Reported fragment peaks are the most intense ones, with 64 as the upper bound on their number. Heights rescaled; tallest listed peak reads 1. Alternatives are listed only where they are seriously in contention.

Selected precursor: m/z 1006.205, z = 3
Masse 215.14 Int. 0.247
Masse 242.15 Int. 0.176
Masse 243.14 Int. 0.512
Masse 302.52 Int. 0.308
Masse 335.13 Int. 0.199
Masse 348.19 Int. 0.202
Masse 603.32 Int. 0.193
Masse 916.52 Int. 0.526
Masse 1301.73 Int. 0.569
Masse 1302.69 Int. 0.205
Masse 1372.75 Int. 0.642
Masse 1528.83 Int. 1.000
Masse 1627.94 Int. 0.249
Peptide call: LENGYTLDELGALVGVAGSQLSLIENGKR, 90%
Modifications: none
Molecular formula: C131H218N36O45
Bond coverage: 7 of 28
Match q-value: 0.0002
Observed mass: 3015.593 Da
Stretches of unproven order: L1-E2, N3-L13, G15-V16, G18-L21, S22-I24, E25-R29
Explained peaks: 603.32: y5+ | 916.52: y8+ | 1301.73: y12+ | 1372.75: y13+ | 1528.83: y15+ | 1627.94: y16+ | 243.14: b2+ | 215.14: a2+ | 242.15: int QL | 335.13: int NGY

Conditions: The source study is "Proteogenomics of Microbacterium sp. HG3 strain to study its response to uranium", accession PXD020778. Sample source (organism): Microbacterium sp. Experimental condition: strain: HG3. enzyme=trypsin. For these measurements the instrument was Q Exactive HF.